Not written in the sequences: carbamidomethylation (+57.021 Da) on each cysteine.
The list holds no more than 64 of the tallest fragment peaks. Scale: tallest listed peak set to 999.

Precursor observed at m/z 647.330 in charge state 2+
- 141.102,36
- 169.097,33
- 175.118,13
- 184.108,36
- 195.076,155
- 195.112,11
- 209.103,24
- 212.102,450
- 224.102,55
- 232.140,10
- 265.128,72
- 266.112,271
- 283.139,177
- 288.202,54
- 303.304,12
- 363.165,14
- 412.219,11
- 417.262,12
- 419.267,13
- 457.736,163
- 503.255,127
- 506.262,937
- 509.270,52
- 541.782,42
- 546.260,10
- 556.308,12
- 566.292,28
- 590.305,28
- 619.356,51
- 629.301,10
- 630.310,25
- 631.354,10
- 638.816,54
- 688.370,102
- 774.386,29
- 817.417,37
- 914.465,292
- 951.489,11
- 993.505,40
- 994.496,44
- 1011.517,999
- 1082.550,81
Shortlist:
- NPAPPEGKPSSGR (confidence 99%)
Explained intensity: 93%; Backbone bonds with an ion: 10 of 12; From protein: BLOC-1-related complex subunit 6 (BORCS6, Q96GS4); Residues: 112-124; Precursor neutral mass: 1292.645 Da
Labelled peaks: PA-28 internal 141.102, PA internal 169.097, y1 175.118, a2 184.108, b2-17 195.076, PP internal 195.112, b2 212.102, y2 232.140, b3-18 265.128, b3-17 266.112, b3 283.139, b4-17 363.165, PEGK internal 412.219, y9^2 457.736, y5 503.255, y10^2 506.262, PPEGK internal 509.270, y11^2 541.782, y12^2 590.305, y6 631.354, prec-17^2 638.816, y7 688.370, y8 817.417, y9 914.465, y10-18 993.505, y10-17 994.496, y10 1011.517, y11 1082.550

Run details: Biological source: Homo sapiens. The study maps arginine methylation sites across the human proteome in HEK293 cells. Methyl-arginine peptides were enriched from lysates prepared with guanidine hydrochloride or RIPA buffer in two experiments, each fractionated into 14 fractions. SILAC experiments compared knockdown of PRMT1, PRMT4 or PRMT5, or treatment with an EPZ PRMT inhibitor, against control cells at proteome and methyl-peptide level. Experimental condition: strain: HEK293; material: cells; extract: total proteome; method: SILAC labelling; fraction: 11. The digestion used trypsin. How were the ions fragmented? By HCD.